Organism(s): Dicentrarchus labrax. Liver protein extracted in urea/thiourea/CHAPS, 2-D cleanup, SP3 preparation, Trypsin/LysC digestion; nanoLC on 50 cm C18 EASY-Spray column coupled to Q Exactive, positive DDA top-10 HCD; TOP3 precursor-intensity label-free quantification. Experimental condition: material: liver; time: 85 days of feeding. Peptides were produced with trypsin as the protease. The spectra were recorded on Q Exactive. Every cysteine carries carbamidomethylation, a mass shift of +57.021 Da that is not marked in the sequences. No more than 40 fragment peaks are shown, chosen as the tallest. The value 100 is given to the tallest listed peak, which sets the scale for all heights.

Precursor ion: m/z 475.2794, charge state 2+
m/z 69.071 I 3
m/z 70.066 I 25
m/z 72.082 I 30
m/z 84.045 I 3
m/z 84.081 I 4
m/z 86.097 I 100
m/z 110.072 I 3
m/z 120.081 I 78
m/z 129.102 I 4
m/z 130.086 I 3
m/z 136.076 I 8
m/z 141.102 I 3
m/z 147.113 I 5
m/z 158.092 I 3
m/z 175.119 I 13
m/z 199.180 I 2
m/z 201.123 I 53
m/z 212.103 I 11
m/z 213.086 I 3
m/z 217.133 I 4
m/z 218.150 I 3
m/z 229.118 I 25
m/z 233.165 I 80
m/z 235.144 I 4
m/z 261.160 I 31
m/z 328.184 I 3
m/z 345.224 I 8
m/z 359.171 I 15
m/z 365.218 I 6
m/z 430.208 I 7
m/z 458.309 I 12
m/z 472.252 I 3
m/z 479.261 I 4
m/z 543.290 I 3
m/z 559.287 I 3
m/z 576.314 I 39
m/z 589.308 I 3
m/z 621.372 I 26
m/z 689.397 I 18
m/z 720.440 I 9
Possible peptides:
  FIIPNFAK (confidence 0.99)
PTMs: none | Molecular formula: C48H72N10O10 | Calculated mass: 948.5433 Da | Mass error: +1.0 ppm | Matched intensity: 75% | Backbone bonds with an ion: 6 of 7 | Protein: glutaminase (LOC127376777, A0A8C4INE8) | Residues: 176-183 | Taxon: Dicentrarchus labrax | Measured neutral mass: 948.544 Da | Order not fixed by the main ion series: F1-I2
Peak labels: 70.066 = imm. P | 84.081 = imm. K-17 | 86.097 = imm. L/I | 120.081 = imm. F | 129.102 = y1-18 | 130.086 = y1-17 | 147.113 = y1 | 201.123 = y2-17 | 212.103 = int PN | 218.150 = y2 | 233.165 = a2 | 261.160 = b2 | 359.171 = int PNF | 365.218 = y3 | 430.208 = int PNFA | 472.252 = int IPNF | 479.261 = y4 | 559.287 = y5-17 | 576.314 = y5 | 689.397 = y6